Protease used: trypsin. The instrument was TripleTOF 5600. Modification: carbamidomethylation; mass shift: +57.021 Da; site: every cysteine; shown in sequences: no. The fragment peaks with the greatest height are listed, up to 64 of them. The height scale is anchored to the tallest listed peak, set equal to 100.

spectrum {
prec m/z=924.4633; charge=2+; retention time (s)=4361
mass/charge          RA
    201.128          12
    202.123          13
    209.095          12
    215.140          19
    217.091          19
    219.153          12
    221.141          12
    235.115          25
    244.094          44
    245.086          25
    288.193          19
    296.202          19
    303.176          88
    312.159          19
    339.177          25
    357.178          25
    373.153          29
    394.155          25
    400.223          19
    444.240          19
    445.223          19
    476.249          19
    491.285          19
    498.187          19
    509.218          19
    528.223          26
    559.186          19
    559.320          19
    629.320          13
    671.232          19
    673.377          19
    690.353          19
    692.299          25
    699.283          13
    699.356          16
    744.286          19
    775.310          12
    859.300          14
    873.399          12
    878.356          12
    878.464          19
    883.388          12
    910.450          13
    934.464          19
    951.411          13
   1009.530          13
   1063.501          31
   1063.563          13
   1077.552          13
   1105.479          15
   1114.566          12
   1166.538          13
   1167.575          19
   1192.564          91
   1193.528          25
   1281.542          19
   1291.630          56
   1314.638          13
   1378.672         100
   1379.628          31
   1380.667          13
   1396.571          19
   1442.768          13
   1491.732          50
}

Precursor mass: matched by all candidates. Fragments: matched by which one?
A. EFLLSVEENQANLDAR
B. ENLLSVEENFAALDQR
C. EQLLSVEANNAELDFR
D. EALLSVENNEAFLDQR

ENLLSVEENFAALDQR, candidate B.

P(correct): 0.98
What each peak is:
  244.09 b_2+
  303.18 y_2+
  357.18 b_3+
  934.46 y_8+
  1063.50 y_9+
  1192.56 y_10+
  1291.63 y_11+
  1378.67 y_12+
  1491.73 y_13+